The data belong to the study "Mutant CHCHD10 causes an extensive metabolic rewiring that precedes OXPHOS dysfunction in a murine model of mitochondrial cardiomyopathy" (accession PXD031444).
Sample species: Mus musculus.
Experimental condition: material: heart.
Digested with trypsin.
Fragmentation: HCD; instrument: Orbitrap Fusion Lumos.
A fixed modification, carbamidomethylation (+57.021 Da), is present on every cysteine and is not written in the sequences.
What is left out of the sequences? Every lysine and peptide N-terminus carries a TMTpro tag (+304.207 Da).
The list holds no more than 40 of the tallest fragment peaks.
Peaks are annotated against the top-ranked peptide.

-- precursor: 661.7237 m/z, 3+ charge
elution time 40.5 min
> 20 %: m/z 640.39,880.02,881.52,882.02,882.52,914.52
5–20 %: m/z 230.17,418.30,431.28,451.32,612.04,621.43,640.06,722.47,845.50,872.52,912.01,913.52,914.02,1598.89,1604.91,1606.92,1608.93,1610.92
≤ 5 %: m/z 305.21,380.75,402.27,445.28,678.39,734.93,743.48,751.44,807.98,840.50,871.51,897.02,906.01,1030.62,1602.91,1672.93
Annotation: {"451.32": "y1 +K", "621.43": "y3 +GI", "722.47": "y4 +T", "418.30": "b1 +I", "380.75": "b4²⁺ +SVR", "445.28": "b5²⁺ +E", "1030.62": "y7-CH4SO", "743.48": "b4-NH3", "872.52": "b5-NH3", "640.39": "precursor-CH4SO³⁺", "305.21": "intact tag"}
Best hit: ISVREPM(+15.99)QTGIK (0.90)
PTMs: oxidation on M7
Elemental formula: C74[13C]14H153N19[15N]4O25S
Precursor error: +0.7 ppm
Explained intensity: 35%
Bonds covered: 6 of 11
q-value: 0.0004
Protein's organism: Mus musculus
Measured neutral mass: 1982.149 Da